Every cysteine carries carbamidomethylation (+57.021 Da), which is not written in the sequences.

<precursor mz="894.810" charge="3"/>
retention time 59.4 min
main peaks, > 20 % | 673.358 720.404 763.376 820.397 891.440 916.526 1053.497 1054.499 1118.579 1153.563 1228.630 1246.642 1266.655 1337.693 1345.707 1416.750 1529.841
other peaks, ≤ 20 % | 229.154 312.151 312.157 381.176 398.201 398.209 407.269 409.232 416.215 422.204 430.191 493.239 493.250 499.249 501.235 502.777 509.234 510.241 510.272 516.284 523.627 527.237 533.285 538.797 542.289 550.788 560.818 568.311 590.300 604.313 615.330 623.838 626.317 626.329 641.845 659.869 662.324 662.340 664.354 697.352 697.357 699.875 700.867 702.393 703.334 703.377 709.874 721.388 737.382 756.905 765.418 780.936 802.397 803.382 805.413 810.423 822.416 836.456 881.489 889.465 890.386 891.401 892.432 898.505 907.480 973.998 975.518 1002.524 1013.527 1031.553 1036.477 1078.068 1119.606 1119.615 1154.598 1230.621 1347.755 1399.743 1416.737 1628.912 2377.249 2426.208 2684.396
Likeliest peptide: QPVNAPLPVDSQVAIVYAGTENLMR
Confidence: 90%
Other possibilities: PQVNAPLPVDSQVAIVYAGTENLMR (5%)
The order of two neighbouring residues is in doubt.
Molecular formula: C118H192N32O37S
Calculated mass: 2681.3847 Da
Intensity explained: 69%
Protein: ATP synthase subunit alpha (atpA, A0A3M7L6V7)
Precursor neutral mass: 2681.408 Da
Residues the ladder does not order: Q1-A5, P6-L7, P8-V9, N22-L23, M24-R25
Peak identities, assuming the first: 312.157 int PVD, 422.204 b4-NH3, 430.191 int VDSQ, 493.239 b5-NH3, 510.272 b5, 533.285 y4, 590.300 b6-NH3, 626.317 int PVDSQV, 662.324 y5, 702.393 b7-H2O, 703.377 b7-NH3, 709.874 y13-H2O++, 720.404 b7, 763.376 y6, 802.397 y7-H2O, 803.382 y7-NH3, 820.397 y7, 891.440 y8, 898.505 b9-H2O, 916.526 b9, 1013.527 b10-H2O, 1031.553 b10, 1036.477 y9-H2O, 1054.499 y9, 1078.068 y20-H2O++, 1118.579 b11, 1153.563 y10, 1228.630 b12-H2O, 1246.642 b12, 1266.655 y11, 1337.693 y12, 1345.707 b13, 1399.743 b14-NH3, 1416.750 b14, 1529.841 b15, 1628.912 b16, 2377.249 b23

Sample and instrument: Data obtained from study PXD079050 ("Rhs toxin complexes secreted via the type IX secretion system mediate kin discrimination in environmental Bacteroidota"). The sample was sourced from Chryseobacterium nematophagum. Experimental condition: material: culture supernatant (secreted proteins); time: overnight culture; extract: TCA precipitation. Proteolysis: trypsin. Spectra from timsTOF HT.